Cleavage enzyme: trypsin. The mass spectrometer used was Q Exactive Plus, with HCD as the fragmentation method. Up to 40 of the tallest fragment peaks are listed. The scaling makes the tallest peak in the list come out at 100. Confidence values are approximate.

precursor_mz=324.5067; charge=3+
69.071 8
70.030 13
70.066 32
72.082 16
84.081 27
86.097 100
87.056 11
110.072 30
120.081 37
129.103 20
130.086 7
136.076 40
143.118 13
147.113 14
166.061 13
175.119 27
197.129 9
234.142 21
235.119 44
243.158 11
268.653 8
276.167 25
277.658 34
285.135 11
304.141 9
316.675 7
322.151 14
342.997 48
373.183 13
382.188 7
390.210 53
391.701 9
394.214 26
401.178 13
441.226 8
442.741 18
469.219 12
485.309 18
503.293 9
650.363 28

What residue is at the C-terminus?
R (arginine).

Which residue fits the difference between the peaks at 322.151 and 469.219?
Gap: 147.068 | Match: phenylalanine (F) | Residue mass: 147.068

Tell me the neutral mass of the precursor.
The expression (m/z − 1.00728) × 3 evaluates to 970.498 Da.

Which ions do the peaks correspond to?
86.10 → imm. L/I
390.21 → y3
235.12 → internal-PH
120.08 → imm. F
70.07 → imm. P
110.07 → imm. H
650.36 → y5
175.12 → y1
394.21 → y6++
276.17 → y2
442.74 → y7++
322.15 → b3
373.18 → y3-NH3
469.22 → b4
285.14 → internal-HF
87.06 → imm. N
503.29 → y4
304.14 → b3-H2O
441.23 → a4
382.19 → internal-PHF

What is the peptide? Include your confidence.
SPHFINTR
Reliability: confident